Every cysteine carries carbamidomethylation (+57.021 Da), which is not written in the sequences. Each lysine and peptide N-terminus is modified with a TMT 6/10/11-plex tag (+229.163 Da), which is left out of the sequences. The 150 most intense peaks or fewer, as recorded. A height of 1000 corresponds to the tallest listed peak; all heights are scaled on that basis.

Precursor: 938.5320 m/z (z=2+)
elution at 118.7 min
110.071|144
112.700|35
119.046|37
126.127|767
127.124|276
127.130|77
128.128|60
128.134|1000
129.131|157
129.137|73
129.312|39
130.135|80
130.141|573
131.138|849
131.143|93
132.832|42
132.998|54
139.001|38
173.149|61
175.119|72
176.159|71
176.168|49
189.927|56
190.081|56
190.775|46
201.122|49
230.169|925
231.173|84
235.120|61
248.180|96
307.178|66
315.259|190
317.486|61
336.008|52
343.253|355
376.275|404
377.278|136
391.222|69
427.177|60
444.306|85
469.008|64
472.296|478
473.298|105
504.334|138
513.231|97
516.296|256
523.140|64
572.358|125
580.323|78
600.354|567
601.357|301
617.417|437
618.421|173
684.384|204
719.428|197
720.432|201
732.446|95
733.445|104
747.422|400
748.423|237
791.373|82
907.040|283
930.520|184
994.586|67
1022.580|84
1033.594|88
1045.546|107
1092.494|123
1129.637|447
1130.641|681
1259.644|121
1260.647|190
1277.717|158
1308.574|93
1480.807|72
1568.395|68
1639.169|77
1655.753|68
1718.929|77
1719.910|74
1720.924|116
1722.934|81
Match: LEQFPGGSVDLQK (confidence 99%)
Modified residues: only the fixed ones | Formula: C79[13C]8H140N18[15N]2O25 | Error: -0.7 ppm | Bonds covered: 9 of 12 | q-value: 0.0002 | Protein: Ethylmalonyl-CoA decarboxylase (ECHDC1, A0ABI7XGP5) | Protein positions: 47-59 | Measured neutral mass: 1875.049 Da
Labelled peaks: 376.275 y1, 504.334 y2, 617.417 y3, 732.446 y4, 1129.637 y9, 343.253 b1, 472.296 b2, 600.354 b3, 747.422 b4, 1045.546 b8, 1259.644 b10, 315.259 a1, 444.306 a2, 572.358 a3, 719.428 a4, 513.231 int(PGGSVD), 230.169 cleaved tag, 126.127 reporter ion, 127.124 reporter ion, 127.130 reporter ion, 128.128 reporter ion, 128.134 reporter ion, 129.131 reporter ion, 129.137 reporter ion, 130.135 reporter ion, 130.141 reporter ion, 131.138 reporter ion, 131.143 reporter ion, 231.173 cleaved tag iso1, 377.278 y1 iso1, 473.298 b2 iso1, 601.357 b3 iso1, 618.421 y3 iso1, 748.423 b4 iso1

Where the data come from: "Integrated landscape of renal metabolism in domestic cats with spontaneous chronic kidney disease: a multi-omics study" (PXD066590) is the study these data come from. The sample derives from Felis catus. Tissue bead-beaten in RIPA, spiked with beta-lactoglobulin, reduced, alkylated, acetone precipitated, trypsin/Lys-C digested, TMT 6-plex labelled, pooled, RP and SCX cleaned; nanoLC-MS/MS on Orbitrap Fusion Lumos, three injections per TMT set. Sample details: material: kidney cortex. Cleaved with trypsin. Instrument | Orbitrap Fusion Lumos.